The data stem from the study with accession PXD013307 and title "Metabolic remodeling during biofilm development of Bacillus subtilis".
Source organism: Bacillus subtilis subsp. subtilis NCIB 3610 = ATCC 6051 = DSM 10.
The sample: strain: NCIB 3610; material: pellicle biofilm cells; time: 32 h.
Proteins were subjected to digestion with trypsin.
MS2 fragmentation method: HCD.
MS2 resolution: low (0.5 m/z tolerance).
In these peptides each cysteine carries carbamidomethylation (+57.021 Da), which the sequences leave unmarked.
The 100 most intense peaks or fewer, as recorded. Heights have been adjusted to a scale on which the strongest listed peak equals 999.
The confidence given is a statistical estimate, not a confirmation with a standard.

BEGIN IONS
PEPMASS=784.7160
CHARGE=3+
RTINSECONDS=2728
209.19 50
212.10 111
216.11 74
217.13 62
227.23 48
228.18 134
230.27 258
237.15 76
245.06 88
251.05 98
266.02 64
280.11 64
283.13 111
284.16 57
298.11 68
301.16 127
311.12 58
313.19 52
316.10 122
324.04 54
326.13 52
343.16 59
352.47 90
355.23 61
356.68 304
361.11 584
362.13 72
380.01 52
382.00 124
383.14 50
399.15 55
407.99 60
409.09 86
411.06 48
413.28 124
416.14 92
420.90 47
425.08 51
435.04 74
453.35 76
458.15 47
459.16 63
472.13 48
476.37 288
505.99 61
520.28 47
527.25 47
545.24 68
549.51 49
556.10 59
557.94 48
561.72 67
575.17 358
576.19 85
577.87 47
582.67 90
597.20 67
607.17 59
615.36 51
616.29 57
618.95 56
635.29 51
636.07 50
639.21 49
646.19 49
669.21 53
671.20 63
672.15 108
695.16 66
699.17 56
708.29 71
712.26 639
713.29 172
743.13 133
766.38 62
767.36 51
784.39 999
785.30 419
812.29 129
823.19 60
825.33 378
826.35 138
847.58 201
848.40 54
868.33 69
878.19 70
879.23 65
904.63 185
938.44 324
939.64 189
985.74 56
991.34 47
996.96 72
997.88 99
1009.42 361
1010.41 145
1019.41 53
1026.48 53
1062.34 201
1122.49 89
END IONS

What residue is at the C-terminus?
Residue: arginine (R).

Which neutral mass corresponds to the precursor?
M = (m/z − 1.00728) × 3 = 2351.126 Da.

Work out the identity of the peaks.
ion	m/z
b2-H2O	212.10
b3-H2O	283.13
b3	301.16
y6++	356.68
y3	361.11
y3 M+1	362.13
b4-NH3	399.15
b4	416.14
y4-H2O	458.15
y4-NH3	459.16
b5-H2O	527.25
b5	545.24
y10++	561.72
y5	575.17
y5 M+1	576.19
y11++	618.95
y12++	669.21
b11++	672.15
b6	708.29
y6	712.26
y6 M+1	713.29
b14-NH3++ or b14-H2O++	812.29
y7	825.33
y7 M+1	826.35
b7	868.33
y15++	904.63
y8	938.44
y8 M+1	939.64
b17++	996.96
y9	1009.42
y9 M+1	1010.41
y17++	1026.48
y18++	1062.34
y10	1122.49

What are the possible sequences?
TKADEYCFTNLALIHVDGER
Match confidence: secure

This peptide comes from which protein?
Uncharacterized protein YvbH (yvbH, O32245), residues 47 to 66.

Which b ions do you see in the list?
b3, b4, b5, b6, b7, b11 and b17.

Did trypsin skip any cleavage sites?
1, located after K2.

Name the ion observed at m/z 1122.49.
m/z 1122.49 is assigned as y10, that is, the last 10 residues (LALIHVDGER), charge 1+.